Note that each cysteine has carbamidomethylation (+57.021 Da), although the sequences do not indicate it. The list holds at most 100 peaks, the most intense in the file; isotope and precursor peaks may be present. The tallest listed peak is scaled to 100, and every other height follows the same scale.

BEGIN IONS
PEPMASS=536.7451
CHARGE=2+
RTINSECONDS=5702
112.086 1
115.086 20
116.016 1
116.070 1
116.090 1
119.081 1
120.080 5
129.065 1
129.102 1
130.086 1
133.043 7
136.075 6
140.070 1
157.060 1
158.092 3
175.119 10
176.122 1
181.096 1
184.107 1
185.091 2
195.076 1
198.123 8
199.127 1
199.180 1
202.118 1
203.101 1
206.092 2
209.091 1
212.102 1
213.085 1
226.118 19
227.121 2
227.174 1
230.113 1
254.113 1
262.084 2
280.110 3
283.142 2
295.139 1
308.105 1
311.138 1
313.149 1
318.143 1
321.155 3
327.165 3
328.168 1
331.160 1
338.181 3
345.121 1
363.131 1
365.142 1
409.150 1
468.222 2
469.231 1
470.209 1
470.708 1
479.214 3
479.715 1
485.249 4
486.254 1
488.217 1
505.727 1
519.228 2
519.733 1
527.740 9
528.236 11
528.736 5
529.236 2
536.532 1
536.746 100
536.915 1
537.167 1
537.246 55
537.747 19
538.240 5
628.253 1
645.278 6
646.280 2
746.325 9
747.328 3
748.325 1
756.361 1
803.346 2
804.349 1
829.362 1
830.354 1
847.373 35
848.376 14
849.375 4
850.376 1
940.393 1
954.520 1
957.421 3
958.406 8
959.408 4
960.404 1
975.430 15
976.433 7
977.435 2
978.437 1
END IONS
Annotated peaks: 175.119 = y1 +R, 338.181 = y2 +Y, 485.249 = y3 +F, 645.278 = y4 +C, 746.325 = y5 +T, 847.373 = y6 +T, 975.430 = y7 +Q, 488.217 = y7++, 226.118 = b2 +PQ, 327.165 = b3 +T, 158.092 = y1-NH3, 321.155 = y2-NH3, 468.222 = y3-NH3, 628.253 = y4-NH3, 829.362 = y6-H2O, 830.354 = y6-NH3, 957.421 = y7-H2O, 958.406 = y7-NH3, 479.214 = y7-H2O++, 209.091 = b2-NH3, 198.123 = a2, 527.740 = parent-H2O++, 528.236 = parent-NH3++, 536.746 = parent++, 185.091 = internal TT-H2O, 202.118 = internal QT-CO, 203.101 = internal TT, 212.102 = internal QT-H2O, 230.113 = internal QT, 262.084 = internal TC, 280.110 = internal CF-CO, 283.142 = internal FY-CO, 308.105 = internal CF, 311.138 = internal FY, 313.149 = internal QTT-H2O, 331.160 = internal QTT, 345.121 = internal TTC-H2O, 363.131 = internal TTC, 409.150 = internal TCF, 112.086 = Imm-R-NH3, 120.080 = Imm-F, 133.043 = Imm-C(cam), 136.075 = Imm-Y, 176.122 = y1 isotope, 199.127 = a2 isotope, 227.121 = b2 isotope, 328.168 = b3 isotope, 479.715 = y7-H2O++ isotope, 486.254 = y3 isotope, 528.736 = parent-NH3++ isotope, 529.236 = parent-NH3++ 2nd isotope, 537.246 = parent++ isotope, 537.747 = parent++ 2nd isotope, 646.280 = y4 isotope, 747.328 = y5 isotope, 748.325 = y5 2nd isotope, 848.376 = y6 isotope, 849.375 = y6 2nd isotope, 850.376 = y6 3rd isotope, 959.408 = y7-NH3 isotope, 960.404 = y7-NH3 2nd isotope, 976.433 = y7 isotope, 977.435 = y7 2nd isotope, 978.437 = y7 3rd isotope
Peptide candidates:
#1 PQTTCFYR - near certain, 99%
Modified residues: only the fixed ones
Chemical formula: C47H69N13O14S
Calculated mass: 1071.4808 Da
Precursor error: -4.8 ppm
Explained intensity: 88%
Organism: Homo sapiens
Precursor neutral mass: 1071.476 Da

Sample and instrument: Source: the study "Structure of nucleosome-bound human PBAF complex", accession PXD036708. Organism: Homo sapiens. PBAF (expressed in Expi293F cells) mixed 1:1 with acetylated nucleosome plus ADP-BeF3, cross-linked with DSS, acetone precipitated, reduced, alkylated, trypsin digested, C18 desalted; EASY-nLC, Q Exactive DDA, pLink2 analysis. Conditions of this sample: strain: Expi293F; material: purified recombinant PBAF complex bound to acetylated nucleosome; treatment: DSS cross-linking with ADP-BeF3. The digesting enzyme was trypsin. The instrument in this experiment was Q Exactive; ions were fragmented by HCD.